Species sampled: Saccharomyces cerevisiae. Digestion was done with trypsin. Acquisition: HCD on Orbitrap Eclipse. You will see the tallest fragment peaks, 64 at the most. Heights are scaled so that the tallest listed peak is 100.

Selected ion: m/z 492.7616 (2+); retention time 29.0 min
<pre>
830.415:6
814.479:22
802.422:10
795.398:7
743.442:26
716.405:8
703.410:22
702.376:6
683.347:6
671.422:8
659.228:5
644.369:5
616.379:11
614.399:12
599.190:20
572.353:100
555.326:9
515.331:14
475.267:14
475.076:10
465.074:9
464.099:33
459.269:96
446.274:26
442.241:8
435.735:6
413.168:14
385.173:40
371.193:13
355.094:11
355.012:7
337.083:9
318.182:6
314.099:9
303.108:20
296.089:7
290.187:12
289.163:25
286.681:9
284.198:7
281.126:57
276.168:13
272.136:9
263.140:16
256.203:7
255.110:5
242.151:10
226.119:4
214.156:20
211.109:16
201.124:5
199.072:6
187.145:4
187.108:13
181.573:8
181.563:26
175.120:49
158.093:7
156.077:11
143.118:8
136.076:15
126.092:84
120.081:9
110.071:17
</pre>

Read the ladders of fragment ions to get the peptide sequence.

The neutral mass calculated from the precursor m/z 492.7616 and charge 2+ is 983.509 Da.

The y ions, taken from the C-terminus, build up from water plus a proton (19.018):
y1 175.120: +156.102 = R
y2 289.163: +114.043 = N
y 459.269: +170.106 = a gap, perhaps A + V, or G + L/I
y 572.353: +113.084 = L/I
y 671.422: +99.069 = V
Difference between MH+ and the last y ion: 313.09 = a stretch that the mass alone does not identify

b series, N-terminal residue first, counted from a proton (1.007):
b 199.072: +198.065 = a stretch that the mass alone does not identify
b 314.099: +115.027 = D
b 413.168: +99.069 = V

So far the sequence reads [198.065 Da]DVL[170.106 Da]NR, with masses in place of the unread parts. Each L may be isoleucine.

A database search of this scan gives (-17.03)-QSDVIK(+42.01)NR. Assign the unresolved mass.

Gap 198.065 -> (-17.03)-QS (198.064)
Gap 170.106 -> K(+42.01) (170.106)
Peptide mass: 983.504 Da (calculated).

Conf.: confident, 99%
Fragment assignments:
ion	m/z
imm(K(ac)-NH3)	126.092
imm(K(ac))	143.118
y1-NH3	158.093
y1	175.120
b2	199.072
y2-NH3	272.136
y4++	286.681
y2	289.163
b3-H2O	296.089
b3	314.099
a4	385.173
b4	413.168
y3-NH3	442.241
y3	459.269
y4-NH3	555.326
y4	572.353
y5	671.422